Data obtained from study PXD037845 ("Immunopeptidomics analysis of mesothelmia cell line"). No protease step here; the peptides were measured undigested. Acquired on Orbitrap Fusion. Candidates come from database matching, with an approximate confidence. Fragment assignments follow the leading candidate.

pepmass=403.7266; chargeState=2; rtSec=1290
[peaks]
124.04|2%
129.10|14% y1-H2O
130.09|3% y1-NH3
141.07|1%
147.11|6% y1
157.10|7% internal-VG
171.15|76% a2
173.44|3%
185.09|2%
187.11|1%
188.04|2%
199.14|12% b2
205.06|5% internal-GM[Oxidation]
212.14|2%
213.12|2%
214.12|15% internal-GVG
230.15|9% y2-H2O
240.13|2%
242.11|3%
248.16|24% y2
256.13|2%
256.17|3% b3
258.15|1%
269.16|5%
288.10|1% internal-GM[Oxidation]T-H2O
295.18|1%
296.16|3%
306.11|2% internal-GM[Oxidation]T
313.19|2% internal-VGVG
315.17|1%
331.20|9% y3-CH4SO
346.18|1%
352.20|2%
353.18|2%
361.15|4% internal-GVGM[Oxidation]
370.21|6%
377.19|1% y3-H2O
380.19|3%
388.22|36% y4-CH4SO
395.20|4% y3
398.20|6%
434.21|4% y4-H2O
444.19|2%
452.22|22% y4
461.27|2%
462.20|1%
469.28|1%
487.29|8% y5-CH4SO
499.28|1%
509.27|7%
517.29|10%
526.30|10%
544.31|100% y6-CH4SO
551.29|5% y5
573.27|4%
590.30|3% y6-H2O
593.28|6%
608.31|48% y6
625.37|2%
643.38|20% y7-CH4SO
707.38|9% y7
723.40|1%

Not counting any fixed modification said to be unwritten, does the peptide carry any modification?
Yes, namely oxidation on M6.

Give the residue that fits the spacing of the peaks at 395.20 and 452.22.
The spacing comes out at 57.02. That corresponds to glycine (G), residue mass 57.02.

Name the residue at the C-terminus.
K (lysine).

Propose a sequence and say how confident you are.
VVGVGM[Oxidation]TK [confident, 99%]

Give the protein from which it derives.
Sterol carrier protein 2 (SCP2, P22307), residues 16 to 23.